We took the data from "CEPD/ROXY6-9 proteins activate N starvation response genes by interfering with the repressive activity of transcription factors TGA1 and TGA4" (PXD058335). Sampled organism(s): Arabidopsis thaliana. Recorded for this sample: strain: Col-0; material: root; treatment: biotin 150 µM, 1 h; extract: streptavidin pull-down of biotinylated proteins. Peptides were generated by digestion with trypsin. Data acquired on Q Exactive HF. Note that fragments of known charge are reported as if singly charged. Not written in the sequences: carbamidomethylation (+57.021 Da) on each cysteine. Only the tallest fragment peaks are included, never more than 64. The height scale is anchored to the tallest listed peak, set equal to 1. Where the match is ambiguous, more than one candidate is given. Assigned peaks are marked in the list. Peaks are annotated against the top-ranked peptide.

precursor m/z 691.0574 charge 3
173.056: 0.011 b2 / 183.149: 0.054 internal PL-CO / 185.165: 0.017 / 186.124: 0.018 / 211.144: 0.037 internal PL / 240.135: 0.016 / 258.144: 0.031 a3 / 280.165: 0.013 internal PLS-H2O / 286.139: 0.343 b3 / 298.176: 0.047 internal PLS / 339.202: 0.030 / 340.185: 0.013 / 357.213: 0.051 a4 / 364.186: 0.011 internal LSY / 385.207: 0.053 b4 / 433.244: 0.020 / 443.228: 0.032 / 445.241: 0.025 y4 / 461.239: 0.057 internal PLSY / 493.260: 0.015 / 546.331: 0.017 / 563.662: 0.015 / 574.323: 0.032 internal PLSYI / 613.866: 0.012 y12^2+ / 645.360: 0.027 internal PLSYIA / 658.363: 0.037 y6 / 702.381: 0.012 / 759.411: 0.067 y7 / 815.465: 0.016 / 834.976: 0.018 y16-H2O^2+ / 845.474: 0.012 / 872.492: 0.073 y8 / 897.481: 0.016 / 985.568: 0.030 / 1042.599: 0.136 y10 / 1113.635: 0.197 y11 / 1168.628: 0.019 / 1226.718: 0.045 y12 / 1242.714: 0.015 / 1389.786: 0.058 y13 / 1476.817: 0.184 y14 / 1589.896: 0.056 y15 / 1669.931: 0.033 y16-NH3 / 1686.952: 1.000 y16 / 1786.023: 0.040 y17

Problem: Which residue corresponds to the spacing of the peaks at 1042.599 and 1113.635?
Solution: They sit 71.036 apart, and that matches alanine (A) (residue mass 71.037).

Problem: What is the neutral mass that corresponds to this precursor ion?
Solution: Neutral mass = 3 × (m/z − 1.00728) = 2070.150 Da.

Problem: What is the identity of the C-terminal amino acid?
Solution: Lysine (K).

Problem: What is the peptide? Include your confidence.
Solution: GDLVPLSYIAGLLTGRPNSK (prob. 99%)

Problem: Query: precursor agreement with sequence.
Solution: By calculation the m/z is 691.0564, which means an error of +1.5 ppm.